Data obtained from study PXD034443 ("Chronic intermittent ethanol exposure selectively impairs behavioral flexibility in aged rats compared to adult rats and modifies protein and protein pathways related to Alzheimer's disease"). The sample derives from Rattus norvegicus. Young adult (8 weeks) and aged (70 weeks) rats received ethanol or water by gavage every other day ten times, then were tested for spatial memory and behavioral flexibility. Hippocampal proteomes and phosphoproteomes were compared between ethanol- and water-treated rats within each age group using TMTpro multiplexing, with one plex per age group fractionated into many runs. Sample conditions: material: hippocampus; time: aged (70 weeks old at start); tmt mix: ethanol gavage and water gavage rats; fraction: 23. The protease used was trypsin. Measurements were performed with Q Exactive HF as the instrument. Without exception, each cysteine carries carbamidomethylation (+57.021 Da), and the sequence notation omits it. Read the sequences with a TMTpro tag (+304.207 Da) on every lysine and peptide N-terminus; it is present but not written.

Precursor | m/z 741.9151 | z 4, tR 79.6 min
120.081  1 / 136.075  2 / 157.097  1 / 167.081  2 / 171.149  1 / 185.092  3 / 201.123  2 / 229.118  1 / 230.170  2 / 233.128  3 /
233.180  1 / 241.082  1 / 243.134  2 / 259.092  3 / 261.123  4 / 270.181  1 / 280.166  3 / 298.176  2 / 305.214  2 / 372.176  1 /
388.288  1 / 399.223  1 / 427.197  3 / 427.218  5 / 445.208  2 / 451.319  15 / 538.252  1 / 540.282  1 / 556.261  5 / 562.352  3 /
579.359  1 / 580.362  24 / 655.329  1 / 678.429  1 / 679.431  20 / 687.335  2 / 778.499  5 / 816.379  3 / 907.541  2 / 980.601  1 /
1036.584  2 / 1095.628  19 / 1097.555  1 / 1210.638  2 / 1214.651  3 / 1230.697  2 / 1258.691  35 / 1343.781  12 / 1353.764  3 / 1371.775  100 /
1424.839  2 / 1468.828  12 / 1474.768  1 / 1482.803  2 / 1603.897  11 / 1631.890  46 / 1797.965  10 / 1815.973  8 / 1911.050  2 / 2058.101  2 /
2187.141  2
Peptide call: NKEDYIPYPSIEEVVEK
Probability correct: 99%
Formula: C117[13C]21H217N23[15N]6O41 | Calculated monoisotopic mass: 2963.6313 Da | Share of listed intensity explained: 93% | Bonds covered: 13 of 16 | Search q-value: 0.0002 | Source protein: RAP1 GTPase activating protein 2 (Rap1gap2, A0A8I6AMZ1) | Location: 158-174 | Protein's organism: Rattus norvegicus
Peaks accounted for:
136.075,imm Y
157.097,int. PS-CO
167.081,int. PS-H2O
185.092,int. PS
201.123,int. SI
229.118,int. EV
233.128,int. PY-CO
241.082,int. EE-H2O
243.134,int. IE
259.092,int. EE
261.123,int. PY
280.166,int. PSI-H2O
298.176,int. PSI
305.214,whole tag
372.176,int. IEE
427.218,int. PSIE
445.208,int. PYPS
451.319,y1
556.261,int. PSIEE
562.352,y2-H2O
580.362,y2
655.329,int. PSIEEV
679.431,y3
687.335,int. PYPSIE
778.499,y4
907.541,y5
980.601,b3
1036.584,y6
1095.628,b4
1230.697,a5
1258.691,b5
1343.781,a6
1353.764,b6-H2O
1371.775,b6
1468.828,b7
1603.897,a8
1631.890,b8
1797.965,b10-H2O
1815.973,b10
1911.050,b11-H2O
2058.101,b12
2187.141,b13